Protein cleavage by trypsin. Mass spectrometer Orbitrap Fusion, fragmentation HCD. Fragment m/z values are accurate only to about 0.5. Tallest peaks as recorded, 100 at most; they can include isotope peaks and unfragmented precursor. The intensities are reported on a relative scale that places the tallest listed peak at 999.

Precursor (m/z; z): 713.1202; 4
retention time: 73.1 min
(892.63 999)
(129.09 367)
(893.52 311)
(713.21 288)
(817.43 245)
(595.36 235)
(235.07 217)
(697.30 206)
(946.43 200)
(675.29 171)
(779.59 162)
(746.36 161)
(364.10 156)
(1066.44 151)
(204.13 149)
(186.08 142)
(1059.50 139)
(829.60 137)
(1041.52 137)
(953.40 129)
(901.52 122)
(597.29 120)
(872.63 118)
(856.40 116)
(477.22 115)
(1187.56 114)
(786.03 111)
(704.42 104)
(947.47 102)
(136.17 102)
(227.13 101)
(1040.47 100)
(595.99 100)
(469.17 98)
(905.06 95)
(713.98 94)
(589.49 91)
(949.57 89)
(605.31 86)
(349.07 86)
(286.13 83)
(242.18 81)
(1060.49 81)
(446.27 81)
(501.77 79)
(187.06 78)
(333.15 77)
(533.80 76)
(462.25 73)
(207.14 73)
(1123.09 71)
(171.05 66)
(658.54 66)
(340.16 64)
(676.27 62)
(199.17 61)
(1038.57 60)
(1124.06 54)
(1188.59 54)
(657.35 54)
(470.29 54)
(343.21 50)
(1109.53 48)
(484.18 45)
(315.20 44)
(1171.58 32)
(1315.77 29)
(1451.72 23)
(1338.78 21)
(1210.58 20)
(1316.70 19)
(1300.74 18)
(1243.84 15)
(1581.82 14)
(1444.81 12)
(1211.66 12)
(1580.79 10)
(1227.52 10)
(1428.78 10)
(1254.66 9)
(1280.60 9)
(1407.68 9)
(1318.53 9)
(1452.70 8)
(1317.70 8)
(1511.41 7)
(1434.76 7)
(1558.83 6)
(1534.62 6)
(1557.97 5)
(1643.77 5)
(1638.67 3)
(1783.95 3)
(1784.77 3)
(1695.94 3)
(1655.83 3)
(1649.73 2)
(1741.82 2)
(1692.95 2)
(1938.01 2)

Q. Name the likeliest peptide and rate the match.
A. M(ox)SELQYGKIPELEKQLEAATQLEGK - 99%

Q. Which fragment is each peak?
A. {"129.09": "y1-H2O", "136.17": "immonium Y", "186.08": "y2-H2O", "204.13": "y2", "207.14": "a2", "235.07": "b2", "315.20": "y3-H2O", "333.15": "y3", "364.10": "b3", "446.27": "y4", "477.22": "b4 or b8²⁺", "533.80": "b9²⁺", "595.36": "y16³⁺", "605.31": "b5", "657.35": "y6-H2O", "658.54": "y12²⁺", "675.29": "y6", "676.27": "y6 iso1", "746.36": "y7", "779.59": "y14²⁺", "817.43": "y8", "829.60": "y22³⁺", "872.63": "y23³⁺", "892.63": "y16²⁺", "901.52": "y24³⁺", "946.43": "y9", "947.47": "y9 iso1", "953.40": "b8", "1038.57": "a9", "1041.52": "y19²⁺ or y10-H2O", "1059.50": "y10", "1060.49": "y10 iso1", "1066.44": "b9", "1123.09": "y20²⁺", "1187.56": "y11", "1188.59": "y11 iso1", "1315.77": "y12", "1316.70": "y12 iso1", "1444.81": "y13", "1783.95": "y16", "1784.77": "y16 iso1"}

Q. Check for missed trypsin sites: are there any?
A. Yes; the enzyme missed 2, after K8 and K14.